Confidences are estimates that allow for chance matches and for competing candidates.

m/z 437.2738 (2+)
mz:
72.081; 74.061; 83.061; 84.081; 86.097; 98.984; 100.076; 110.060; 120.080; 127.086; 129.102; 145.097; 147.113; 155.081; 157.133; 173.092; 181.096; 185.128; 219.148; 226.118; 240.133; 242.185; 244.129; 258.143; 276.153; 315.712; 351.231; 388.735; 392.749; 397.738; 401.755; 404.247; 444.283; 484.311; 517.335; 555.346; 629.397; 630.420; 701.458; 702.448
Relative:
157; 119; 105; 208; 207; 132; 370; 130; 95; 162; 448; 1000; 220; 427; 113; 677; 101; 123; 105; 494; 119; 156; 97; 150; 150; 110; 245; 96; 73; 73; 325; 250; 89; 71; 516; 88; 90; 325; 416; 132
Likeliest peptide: ATALLKEK, probability 99%
Modified residues: none
Molecular formula: C39H72N10O12
Monoisotopic mass: 872.5331 Da
Intensity explained: 77%
Cleavages seen: 7 of 7
Source protein: Fumarate hydratase class II (fumC, A0ABM5M0W0)
Protein positions: 113-120
Precursor neutral mass: 872.533 Da
Order taken from the database: none
Ions assigned:
* 74.061 = immonium T
* 84.081 = immonium K-NH3
* 86.097 = immonium L/I
* 129.102 = y1-H2O
* 145.097 = a2
* 147.113 = y1
* 155.081 = b2-H2O
* 157.133 = AL-CO internal
* 173.092 = b2
* 185.128 = AL internal
* 226.118 = b3-H2O
* 242.185 = LK internal
* 244.129 = b3
* 258.143 = y2-H2O
* 276.153 = y2
* 315.712 = y5^2
* 351.231 = y6^2
* 392.749 = y7-H2O^2
* 401.755 = y7^2
* 404.247 = y3
* 484.311 = LLKE internal
* 517.335 = y4
* 630.420 = y5
* 701.458 = y6

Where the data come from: organism=Bacillus atrophaeus ATCC 9372. Experimental condition: strain: ATCC 9372; material: spores; extract: SDS-PAGE single band, trypsin digest. Enzymatic digestion was performed using trypsin. What were the spectra measured on? Q Exactive HF.